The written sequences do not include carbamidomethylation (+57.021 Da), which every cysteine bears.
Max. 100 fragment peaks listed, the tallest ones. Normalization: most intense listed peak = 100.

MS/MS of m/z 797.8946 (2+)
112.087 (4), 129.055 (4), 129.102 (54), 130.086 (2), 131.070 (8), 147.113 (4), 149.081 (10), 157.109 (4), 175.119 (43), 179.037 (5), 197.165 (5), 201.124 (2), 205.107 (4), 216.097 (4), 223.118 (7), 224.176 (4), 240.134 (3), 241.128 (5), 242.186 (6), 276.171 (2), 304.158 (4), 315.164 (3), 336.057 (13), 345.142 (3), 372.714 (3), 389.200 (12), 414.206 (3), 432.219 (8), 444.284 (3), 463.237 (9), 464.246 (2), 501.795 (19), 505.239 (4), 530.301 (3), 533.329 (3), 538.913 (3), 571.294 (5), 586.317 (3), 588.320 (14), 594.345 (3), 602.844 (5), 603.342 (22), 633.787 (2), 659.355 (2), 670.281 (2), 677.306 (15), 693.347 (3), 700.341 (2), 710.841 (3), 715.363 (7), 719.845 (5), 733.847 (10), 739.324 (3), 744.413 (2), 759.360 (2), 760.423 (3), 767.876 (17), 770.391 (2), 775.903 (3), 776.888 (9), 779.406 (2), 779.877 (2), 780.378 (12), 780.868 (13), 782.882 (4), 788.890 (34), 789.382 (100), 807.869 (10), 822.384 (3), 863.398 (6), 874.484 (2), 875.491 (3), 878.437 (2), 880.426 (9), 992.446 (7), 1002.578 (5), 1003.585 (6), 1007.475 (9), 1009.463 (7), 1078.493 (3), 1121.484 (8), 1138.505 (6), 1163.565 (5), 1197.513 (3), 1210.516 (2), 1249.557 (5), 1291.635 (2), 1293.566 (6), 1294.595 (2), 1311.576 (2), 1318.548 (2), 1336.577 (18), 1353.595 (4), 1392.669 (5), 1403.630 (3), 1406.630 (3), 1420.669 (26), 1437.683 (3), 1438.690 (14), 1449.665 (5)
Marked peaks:
- y1, 175.119
- y2, 304.158
- y3, 432.219
- y4, 588.320
- y6, 880.426
- y7, 1009.463
- y7²⁺, 505.239
- y8, 1138.505
- y9²⁺, 633.787
- y10, 1353.595
- y10²⁺, 677.306
- y11²⁺, 733.847
- b2, 242.186
- b5, 586.317
- b6, 715.363
- b7, 878.437
- b8, 1007.475
- b9, 1163.565
- b10, 1291.635
- b11, 1420.669
- b11²⁺, 710.841
- y1-H2O, 157.109
- y3-H2O, 414.206
- y4-NH3, 571.294
- y5-NH3, 700.341
- y6-NH3, 863.398
- y7-NH3, 992.446
- y8-NH3, 1121.484
- y9-NH3, 1249.557
- y10-NH3, 1336.577
- y11-NH3, 1449.665
- b2-H2O, 224.176
- b11-NH3, 1403.630
- a11, 1392.669
- parent-H2O²⁺, 788.890
- parent-NH3²⁺, 789.382
- int(LS), 201.124
- int(SQ), 216.097
- int(SQE), 345.142
- R-NH3 immonium, 112.087
Proposed peptides:
1) KLSQEEYERQER - high, 99%
Error: -0.0 ppm
Matched intensity: 53%
Cleavages seen: 11 of 11
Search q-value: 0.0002
From protein: Transport and Golgi organization protein 1 homolog (MIA3, Q5JRA6)
Protein positions: 1537-1548
Protein's organism: Homo sapiens
Order taken from the database: none

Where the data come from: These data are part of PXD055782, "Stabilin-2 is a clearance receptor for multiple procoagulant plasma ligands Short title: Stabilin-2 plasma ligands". This one is from Homo sapiens. Sample conditions: material: cultured cells incubated with human plasma; treatment: human plasma and biotin (TurboID proximity labeling); extract: streptavidin pull-down of biotinylated proteins. Protease: trypsin. The mass spectrometer used was Q Exactive, with HCD as the fragmentation method.